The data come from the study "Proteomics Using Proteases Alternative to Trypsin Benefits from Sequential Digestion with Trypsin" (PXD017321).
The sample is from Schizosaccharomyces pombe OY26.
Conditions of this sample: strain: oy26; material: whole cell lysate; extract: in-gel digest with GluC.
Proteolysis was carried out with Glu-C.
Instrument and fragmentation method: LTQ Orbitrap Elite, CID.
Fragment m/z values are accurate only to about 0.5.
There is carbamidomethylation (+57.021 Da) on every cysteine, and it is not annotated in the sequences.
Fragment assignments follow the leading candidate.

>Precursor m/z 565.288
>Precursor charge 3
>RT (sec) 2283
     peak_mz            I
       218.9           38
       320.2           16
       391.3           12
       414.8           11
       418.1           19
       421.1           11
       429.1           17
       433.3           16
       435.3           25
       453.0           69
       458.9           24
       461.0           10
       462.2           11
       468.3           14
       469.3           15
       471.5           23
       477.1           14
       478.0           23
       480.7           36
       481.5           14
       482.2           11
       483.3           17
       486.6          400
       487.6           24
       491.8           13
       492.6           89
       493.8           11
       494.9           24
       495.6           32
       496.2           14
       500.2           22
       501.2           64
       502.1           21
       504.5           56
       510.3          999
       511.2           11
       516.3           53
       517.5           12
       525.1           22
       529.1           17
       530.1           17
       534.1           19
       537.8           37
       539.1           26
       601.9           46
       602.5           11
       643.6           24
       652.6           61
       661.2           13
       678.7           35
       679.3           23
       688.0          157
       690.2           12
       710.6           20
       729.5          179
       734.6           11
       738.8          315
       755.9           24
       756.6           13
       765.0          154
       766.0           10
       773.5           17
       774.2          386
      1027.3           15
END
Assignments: 218.9 [y2 +AE], 539.1 [b6], 537.8 [b12++], 601.9 [b14++ +GA], 688.0 [b16++ +TA], 738.8 [b17++ +T], 492.6 [b17+++], 774.2 [b18++ +A], 729.5 [b17-H2O++], 486.6 [b17-H2O+++], 765.0 [b18-H2O++], 510.3 [b18-H2O+++]
Plausible peptides: {"HAAGTTKPAPAAGATATAE": "99%"}
Mods: none
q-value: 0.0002
Protein: Meiotically up-regulated protein C8C9.04 (SPAC8C9.04, O14273)
Protein positions: 594-612
Taxon: Schizosaccharomyces pombe
Neutral mass: 1692.842 Da